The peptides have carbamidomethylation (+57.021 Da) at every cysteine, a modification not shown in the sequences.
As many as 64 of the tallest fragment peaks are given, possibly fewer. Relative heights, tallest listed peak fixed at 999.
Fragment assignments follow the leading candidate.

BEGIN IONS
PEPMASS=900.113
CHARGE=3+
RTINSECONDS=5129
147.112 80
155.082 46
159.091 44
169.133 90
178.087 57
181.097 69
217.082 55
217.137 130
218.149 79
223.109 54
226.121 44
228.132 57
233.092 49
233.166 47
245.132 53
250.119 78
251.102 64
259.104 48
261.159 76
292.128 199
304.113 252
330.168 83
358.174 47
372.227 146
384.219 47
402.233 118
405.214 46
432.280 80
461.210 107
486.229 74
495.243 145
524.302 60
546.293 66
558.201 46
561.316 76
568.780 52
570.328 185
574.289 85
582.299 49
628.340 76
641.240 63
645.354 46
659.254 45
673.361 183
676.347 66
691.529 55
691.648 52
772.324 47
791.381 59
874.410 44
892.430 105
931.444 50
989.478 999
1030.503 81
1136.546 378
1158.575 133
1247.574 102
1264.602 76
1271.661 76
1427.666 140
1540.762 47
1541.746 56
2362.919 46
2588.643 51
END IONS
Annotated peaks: 147.112: y1, 218.149: y2, 432.280: y4, 561.316: y5, 676.347: y6, 791.381: y7, 892.430: y8, 989.478: y9, 495.243: y9^2, 1136.546: y10, 568.780: y10^2, 1264.602: y11, 1427.666: y12, 1540.762: y13, 245.132: b2, 461.210: b4, 574.289: b5, 673.361: b6, 931.444: b9, 1158.575: b11, 1271.661: b12, 330.168: y6-NH3^2, 874.410: y8-H2O, 486.229: y9-H2O^2, 1247.574: y11-NH3, 217.137: a2, 546.293: a5, 217.082: internal SE, 228.132: internal VQ, 259.104: internal SNG, 292.128: internal YQ, 358.174: internal VSNG, 405.214: internal QIY, 558.201: internal PTDDE, 659.254: internal PTDDET
Likeliest peptide: LMSELVSNGVQIYQFPTDDETIAK
Estimated confidence: firm
Mods: none; Share of listed intensity explained: 66%; Bonds covered: 17 of 23; Protein match: Septin-10 (SEPTIN10, Q2KJB1); Position in protein: 224-247; Organism: Bos taurus

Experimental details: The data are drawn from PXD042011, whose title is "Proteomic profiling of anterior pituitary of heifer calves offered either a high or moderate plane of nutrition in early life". The sample was sourced from Bos taurus. Sample conditions: material: anterior pituitary; treatment: high plane of nutrition; time: 21 weeks of age. The proteins were cleaved with trypsin. Data were collected with HCD fragmentation on Q Exactive HF.